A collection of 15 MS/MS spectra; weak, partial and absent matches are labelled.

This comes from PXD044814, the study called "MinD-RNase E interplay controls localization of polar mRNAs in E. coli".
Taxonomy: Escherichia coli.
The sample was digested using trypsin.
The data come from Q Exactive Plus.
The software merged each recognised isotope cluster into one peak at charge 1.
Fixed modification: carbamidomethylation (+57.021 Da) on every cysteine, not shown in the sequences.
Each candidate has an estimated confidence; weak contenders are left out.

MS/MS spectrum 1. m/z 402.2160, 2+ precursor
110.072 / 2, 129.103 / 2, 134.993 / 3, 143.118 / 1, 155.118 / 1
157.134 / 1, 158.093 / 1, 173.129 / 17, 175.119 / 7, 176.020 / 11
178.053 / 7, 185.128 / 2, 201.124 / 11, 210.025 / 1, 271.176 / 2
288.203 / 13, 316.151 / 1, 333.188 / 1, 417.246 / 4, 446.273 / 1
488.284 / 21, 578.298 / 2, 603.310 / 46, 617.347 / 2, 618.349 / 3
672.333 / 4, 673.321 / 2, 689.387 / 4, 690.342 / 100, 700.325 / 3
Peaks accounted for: 175.119 y1+; 288.203 y2+; 417.246 y3+; 488.284 y4+; 603.310 y5+; 690.342 y6+; 201.124 b2+; 316.151 b3+; 158.093 y1-NH3+; 271.176 y2-NH3+; 672.333 y6-H2O+; 673.321 y6-NH3+; 173.129 a2+
Assignment: ISDAELR
Estimated confidence: 0.99
Could also be: none
Modifications: none | Measured neutral mass: 802.417 Da | Order taken from the database: none

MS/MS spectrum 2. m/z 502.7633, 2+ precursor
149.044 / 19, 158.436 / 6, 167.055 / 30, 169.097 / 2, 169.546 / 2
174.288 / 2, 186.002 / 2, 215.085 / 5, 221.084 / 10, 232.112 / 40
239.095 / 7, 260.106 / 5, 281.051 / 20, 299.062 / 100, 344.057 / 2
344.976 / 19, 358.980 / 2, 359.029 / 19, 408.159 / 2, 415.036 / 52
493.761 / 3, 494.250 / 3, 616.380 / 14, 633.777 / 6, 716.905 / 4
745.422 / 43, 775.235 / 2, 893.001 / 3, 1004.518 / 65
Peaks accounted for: 616.380 y5+; 745.422 y6+; 260.106 b2+; 232.112 a2+; 493.761 p-H2O++; 494.250 p-NH3++; 1004.518 p+
Assignment: CVEALKER
Estimated confidence: 0.90
Could also be: none
Modifications: only the fixed ones | Measured neutral mass: 1003.512 Da | Order taken from the database: C1-V2, A4-R8

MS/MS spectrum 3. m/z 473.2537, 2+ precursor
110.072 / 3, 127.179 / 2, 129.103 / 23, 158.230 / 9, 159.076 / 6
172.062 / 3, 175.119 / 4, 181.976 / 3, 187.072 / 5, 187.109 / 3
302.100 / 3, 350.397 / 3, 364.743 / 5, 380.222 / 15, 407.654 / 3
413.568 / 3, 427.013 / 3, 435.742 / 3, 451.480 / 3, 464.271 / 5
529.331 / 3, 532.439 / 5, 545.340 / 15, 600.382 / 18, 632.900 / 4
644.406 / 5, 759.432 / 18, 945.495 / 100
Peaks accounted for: 175.119 y1+; 545.340 y4+; 644.406 y5+; 759.432 y6+; 380.222 y6++; 187.072 b2+; 302.100 b3+; 435.742 y7-H2O++; 159.076 a2+; 945.495 p+
Assignment: GEDVEKLR
Estimated confidence: 0.95
Could also be: none
Modifications: none | Measured neutral mass: 944.493 Da | Order taken from the database: G1-E2, E5-L7

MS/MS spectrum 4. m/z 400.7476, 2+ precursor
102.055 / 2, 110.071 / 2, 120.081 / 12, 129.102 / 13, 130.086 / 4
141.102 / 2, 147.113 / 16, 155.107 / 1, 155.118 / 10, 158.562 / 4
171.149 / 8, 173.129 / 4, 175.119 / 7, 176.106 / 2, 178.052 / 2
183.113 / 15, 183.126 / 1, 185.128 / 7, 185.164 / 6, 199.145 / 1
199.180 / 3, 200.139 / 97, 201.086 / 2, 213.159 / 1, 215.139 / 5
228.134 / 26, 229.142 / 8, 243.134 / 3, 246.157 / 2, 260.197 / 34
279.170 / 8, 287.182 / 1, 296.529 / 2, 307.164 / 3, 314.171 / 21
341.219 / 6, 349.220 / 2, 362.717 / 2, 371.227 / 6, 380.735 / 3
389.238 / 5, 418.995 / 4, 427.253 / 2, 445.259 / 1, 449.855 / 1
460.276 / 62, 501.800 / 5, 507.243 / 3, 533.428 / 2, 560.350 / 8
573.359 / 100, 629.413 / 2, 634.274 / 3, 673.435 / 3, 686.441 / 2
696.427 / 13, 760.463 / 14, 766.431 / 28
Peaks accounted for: 147.113 y1+; 260.197 y2+; 389.238 y3+; 460.276 y4+; 573.359 y5+; 287.182 y5++; 686.441 y6+; 228.134 b2+; 341.219 b3+; 129.102 y1-H2O+; 130.086 y1-NH3+; 371.227 y3-H2O+; 200.139 a2+; 185.128 int. IA; 201.086 int. AE; 215.139 int. EI-CO; 243.134 int. EI; 314.171 int. IAE; 427.253 int. LIAE; 102.055 imm(E)
Assignment: NLIAEIK
Estimated confidence: 0.99
Could also be: none
Modifications: none | Measured neutral mass: 799.481 Da | Order taken from the database: none

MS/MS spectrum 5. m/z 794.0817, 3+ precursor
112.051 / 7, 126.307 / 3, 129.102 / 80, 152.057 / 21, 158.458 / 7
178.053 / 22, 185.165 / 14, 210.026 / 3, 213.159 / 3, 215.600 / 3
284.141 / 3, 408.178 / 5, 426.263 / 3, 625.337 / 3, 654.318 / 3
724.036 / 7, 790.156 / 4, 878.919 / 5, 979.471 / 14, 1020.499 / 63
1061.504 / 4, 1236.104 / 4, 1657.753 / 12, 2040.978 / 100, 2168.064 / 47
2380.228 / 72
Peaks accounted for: 654.318 y5+; 979.471 y8+; 1657.753 y15+; 878.919 y16++; 1020.499 y18++; 2168.064 y19+; 213.159 b2+; 185.165 a2+; 2380.228 p+
Assignment: LVKPWVGGYTGKDPLDNTYTR
Estimated confidence: 0.90
Could also be: none
Modifications: none | Measured neutral mass: 2379.223 Da | Order taken from the database: L1-V2, P4-W5, G7-D13, P14-D16, N17-R21

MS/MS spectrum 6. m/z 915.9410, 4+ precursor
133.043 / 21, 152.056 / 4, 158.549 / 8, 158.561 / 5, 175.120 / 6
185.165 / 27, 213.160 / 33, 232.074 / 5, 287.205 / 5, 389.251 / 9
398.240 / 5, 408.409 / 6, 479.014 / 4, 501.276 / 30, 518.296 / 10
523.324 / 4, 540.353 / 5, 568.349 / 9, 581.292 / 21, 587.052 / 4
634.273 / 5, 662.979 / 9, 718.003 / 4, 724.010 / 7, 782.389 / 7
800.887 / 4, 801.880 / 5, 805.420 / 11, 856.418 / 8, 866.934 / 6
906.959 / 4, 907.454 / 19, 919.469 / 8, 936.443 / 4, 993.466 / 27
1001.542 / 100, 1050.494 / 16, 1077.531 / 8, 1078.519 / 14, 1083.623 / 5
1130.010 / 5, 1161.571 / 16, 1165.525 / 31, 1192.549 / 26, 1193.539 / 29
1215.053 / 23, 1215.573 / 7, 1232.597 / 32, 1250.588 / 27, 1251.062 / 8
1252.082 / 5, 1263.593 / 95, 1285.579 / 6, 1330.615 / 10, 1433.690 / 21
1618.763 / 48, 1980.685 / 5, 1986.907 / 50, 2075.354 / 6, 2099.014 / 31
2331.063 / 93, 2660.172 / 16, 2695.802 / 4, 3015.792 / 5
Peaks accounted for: 805.420 y7+; 1001.542 y9+; 501.276 y9++; 1161.571 y10+; 581.292 y10++; 1232.597 y11+; 213.160 b2+; 398.240 b7++; 856.418 b15++; 936.443 b16++; 993.466 b17++; 2099.014 b18+; 1130.010 b19++; 1165.525 b20++; 1215.053 b21++; 1250.588 b22++; 2660.172 b23+; 1330.615 b23++; 1215.573 y11-NH3+; 185.165 a2+; 232.074 int. AC; 133.043 imm(C(cam))
Assignment: IVLTRDPDGEERCVACNLCAVACPVGCISLQK
Estimated confidence: 0.90
Could also be: none
Modifications: only the fixed ones | Measured neutral mass: 3659.735 Da | Order taken from the database: I1-V2, L3-P7, D8-A15, P24-V25, G26-K32

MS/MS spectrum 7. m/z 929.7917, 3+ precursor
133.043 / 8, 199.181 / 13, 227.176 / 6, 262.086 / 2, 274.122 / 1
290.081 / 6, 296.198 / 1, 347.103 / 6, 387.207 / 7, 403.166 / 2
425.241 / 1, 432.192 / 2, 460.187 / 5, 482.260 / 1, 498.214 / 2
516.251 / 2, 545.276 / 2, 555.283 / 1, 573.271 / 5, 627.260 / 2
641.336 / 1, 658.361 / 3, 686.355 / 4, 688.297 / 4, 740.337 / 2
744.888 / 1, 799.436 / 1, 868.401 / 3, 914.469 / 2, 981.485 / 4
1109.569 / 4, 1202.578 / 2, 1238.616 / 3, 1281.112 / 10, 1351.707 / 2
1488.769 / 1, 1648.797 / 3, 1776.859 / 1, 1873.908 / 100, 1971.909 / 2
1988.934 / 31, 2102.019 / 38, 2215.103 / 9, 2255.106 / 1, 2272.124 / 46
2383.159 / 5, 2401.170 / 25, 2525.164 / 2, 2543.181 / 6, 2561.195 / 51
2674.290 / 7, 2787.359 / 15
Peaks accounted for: 2401.170 y20+; 2561.195 y21+; 1281.112 y21++; 2674.290 y22+; 227.176 b2+; 387.207 b3+; 2383.159 y20-H2O+; 2543.181 y21-H2O+; 199.181 a2+; 2787.359 p+; 133.043 imm(C(cam))
Assignment: LLCDESTLQQWRYPPSGFGITYR
Estimated confidence: 0.60
Could also be: other [0.40]
Measured neutral mass: 2786.353 Da

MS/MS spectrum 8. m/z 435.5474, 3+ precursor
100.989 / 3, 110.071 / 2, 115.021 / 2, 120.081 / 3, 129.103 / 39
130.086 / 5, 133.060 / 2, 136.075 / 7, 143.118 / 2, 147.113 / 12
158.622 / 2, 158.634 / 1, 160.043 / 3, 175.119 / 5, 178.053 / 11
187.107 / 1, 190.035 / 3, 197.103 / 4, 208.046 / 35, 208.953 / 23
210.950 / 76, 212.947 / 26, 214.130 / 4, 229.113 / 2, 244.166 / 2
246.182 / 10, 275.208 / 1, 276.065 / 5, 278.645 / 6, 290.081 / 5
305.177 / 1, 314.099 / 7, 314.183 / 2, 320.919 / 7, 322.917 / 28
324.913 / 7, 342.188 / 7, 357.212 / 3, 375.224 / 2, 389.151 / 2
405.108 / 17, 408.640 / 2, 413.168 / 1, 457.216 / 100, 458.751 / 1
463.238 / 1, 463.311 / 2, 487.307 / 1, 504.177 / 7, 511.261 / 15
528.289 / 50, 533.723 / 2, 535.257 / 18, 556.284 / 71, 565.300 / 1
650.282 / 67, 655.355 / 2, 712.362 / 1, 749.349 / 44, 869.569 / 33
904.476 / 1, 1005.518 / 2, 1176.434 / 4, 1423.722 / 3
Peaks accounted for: 147.113 y1+; 246.182 y2+; 375.224 y3+; 535.257 y4+; 650.282 y5+; 749.349 y6+; 214.130 b2+; 342.188 b3+; 457.216 b4+; 229.113 b4++; 556.284 b5+; 278.645 b5++; 655.355 b6+; 129.103 y1-H2O+; 130.086 y1-NH3+; 357.212 y3-H2O+; 197.103 b2-NH3+; 528.289 a5+; 276.065 int. DC; 290.081 int. CE; 389.151 int. CEV; 405.108 int. DCE; 504.177 int. VDCE
Assignment: GRQDVVDCEVK
Estimated confidence: 0.99
Could also be: none
Modifications: only the fixed ones | Measured neutral mass: 1303.620 Da | Order taken from the database: G1-R2

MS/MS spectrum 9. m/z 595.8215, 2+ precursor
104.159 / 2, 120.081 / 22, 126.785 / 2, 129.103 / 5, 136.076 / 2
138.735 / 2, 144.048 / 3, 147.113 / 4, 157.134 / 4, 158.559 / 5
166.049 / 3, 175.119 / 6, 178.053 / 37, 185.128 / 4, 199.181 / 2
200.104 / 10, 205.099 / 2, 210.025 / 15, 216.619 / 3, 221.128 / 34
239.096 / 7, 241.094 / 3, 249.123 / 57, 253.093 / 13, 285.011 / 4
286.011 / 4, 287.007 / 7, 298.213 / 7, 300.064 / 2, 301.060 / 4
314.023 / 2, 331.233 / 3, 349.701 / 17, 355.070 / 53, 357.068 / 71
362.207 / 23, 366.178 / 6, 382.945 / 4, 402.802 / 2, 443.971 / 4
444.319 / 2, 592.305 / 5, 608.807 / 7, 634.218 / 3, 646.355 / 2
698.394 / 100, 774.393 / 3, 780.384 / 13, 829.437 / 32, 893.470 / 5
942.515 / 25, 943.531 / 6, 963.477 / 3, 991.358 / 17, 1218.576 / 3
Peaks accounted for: 175.119 y1+; 698.394 y6+; 349.701 y6++; 829.437 y7+; 942.515 y8+; 249.123 b2+; 362.207 b3+; 221.128 a2+; 120.081 imm(F)
Assignment: TFIMPGQQLR
Estimated confidence: 0.90
Could also be: none
Modifications: none | Measured neutral mass: 1189.628 Da | Order taken from the database: T1-F2, P5-L9

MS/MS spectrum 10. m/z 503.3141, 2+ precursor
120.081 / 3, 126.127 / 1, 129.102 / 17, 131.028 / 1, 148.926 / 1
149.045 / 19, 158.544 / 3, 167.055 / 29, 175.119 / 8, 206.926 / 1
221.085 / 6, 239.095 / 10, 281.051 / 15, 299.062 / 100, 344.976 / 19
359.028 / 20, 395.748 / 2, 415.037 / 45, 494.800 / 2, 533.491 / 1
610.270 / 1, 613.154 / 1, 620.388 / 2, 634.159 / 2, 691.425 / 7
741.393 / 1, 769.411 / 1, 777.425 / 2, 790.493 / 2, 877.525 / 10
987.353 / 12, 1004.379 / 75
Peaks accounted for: 175.119 y1+; 620.388 y5+; 691.425 y6+; 790.493 y7+; 395.748 y7++; 877.525 y8+; 494.800 p-NH3++; 120.081 imm(F)
Assignment: KSVAGFKIR
Estimated confidence: 0.90
Could also be: none
Modifications: none | Measured neutral mass: 1004.614 Da | Order taken from the database: G5-I8

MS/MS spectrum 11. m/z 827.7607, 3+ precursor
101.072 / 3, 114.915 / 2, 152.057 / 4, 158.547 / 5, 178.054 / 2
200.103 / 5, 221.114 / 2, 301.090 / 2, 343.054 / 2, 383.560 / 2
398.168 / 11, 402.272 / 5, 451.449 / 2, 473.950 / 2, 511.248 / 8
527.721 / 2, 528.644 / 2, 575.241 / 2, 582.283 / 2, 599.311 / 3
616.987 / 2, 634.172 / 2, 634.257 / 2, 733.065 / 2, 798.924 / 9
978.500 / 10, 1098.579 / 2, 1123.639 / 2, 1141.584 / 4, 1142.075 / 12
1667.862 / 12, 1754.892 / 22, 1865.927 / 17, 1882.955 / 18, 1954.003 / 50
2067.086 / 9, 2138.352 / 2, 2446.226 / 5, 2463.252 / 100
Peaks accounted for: 402.272 y4+; 798.924 y16++; 1667.862 y17+; 1754.892 y18+; 1882.955 y19+; 1954.003 y20+; 2067.086 y21+; 1141.584 y23++; 200.103 b2+; 599.311 b6+; 1865.927 b19+; 398.168 b4-NH3+; 511.248 b5-NH3+; 582.283 b6-NH3+; 101.072 a1+
Assignment: QASQLAQSASDTAQHGGKVVDGVVK
Estimated confidence: 0.90
Could also be: none
Modifications: none | Measured neutral mass: 2480.260 Da | Order taken from the database: Q1-A2, S3-Q4, S10-V19, V20-D21, G22-K25

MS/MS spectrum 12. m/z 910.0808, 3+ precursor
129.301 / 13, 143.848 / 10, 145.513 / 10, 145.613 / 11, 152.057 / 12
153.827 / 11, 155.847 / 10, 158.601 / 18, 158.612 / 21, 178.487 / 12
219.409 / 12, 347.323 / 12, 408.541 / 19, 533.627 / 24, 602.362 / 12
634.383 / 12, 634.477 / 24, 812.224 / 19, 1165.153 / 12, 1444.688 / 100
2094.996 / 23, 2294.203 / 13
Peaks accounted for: 602.362 y6+; 1444.688 y14+
Assignment: GDDNKNSGDAPAAAPGNNETTEPVGTTK
Estimated confidence: 0.60
Could also be: other [0.40]
Measured neutral mass: 2727.221 Da

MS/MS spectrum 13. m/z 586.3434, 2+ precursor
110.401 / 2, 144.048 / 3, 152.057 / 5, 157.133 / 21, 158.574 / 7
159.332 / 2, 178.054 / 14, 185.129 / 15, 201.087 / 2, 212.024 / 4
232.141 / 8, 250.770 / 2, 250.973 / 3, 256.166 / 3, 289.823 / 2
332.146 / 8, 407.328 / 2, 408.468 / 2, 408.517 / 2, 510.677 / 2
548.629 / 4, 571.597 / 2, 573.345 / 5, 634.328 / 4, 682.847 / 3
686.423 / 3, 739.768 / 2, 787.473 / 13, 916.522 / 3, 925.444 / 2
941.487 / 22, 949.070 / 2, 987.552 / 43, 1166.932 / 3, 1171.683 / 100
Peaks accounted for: 573.345 y6+; 686.423 y7+; 787.473 y8+; 916.522 y9+; 987.552 y10+; 185.129 b2+; 256.166 b3+; 157.133 a2+; 1171.683 p+
Assignment: AIAETLAARGAK
Estimated confidence: 0.90
Could also be: none
Modifications: none | Measured neutral mass: 1170.672 Da | Order taken from the database: A1-I2, A7-K12

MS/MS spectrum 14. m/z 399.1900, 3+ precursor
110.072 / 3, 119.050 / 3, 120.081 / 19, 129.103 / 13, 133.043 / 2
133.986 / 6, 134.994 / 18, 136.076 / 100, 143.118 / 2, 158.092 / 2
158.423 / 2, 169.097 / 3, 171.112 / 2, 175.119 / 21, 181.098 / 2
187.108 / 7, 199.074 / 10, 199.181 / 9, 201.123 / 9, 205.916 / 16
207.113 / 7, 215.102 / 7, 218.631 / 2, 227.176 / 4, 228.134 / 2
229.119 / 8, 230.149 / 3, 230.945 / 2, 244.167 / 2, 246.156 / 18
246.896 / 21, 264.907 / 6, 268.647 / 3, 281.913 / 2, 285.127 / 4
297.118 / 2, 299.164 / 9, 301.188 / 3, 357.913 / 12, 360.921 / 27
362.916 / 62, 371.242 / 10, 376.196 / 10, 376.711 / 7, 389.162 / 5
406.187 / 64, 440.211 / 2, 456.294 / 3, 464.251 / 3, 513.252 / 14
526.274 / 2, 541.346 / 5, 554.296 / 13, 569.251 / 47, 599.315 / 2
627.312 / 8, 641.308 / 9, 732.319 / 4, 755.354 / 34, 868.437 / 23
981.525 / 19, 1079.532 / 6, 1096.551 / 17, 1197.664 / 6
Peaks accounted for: 175.119 y1+; 246.156 y2+; 406.187 y3+; 569.251 y4+; 285.127 y4++; 732.319 y5+; 230.149 b2+; 464.251 b4+; 627.312 b5+; 158.092 y1-NH3+; 389.162 y3-NH3+; 120.081 imm(F); 133.043 imm(C(cam)); 136.076 imm(Y)
Assignment: TKSFYYCAR
Estimated confidence: 0.99
Could also be: none
Modifications: only the fixed ones | Measured neutral mass: 1194.548 Da | Order taken from the database: T1-K2, S3-F4

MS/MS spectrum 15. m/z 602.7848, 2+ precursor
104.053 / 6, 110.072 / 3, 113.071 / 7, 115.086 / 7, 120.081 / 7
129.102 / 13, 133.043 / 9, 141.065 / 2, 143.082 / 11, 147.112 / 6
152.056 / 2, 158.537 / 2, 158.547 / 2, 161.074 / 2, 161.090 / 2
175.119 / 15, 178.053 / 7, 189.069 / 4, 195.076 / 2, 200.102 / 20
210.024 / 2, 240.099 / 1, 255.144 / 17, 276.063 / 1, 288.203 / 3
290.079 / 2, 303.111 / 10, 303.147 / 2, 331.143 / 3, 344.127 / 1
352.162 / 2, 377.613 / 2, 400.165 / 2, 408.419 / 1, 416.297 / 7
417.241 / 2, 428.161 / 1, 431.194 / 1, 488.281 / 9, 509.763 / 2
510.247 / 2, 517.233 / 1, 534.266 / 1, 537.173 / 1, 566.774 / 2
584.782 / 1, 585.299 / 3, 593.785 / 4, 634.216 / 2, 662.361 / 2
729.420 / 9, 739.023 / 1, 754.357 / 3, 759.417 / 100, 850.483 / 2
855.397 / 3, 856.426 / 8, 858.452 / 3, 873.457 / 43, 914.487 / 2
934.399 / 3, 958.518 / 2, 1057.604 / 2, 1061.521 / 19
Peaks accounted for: 175.119 y1+; 288.203 y2+; 417.241 y3+; 488.281 y4+; 729.420 y6+; 858.452 y7+; 593.785 p-H2O++; 133.043 imm(C(cam))
Assignment: ADCEQLAELR
Estimated confidence: 0.90
Could also be: none
Modifications: only the fixed ones | Measured neutral mass: 1203.555 Da | Order taken from the database: A1-C3, Q5-L6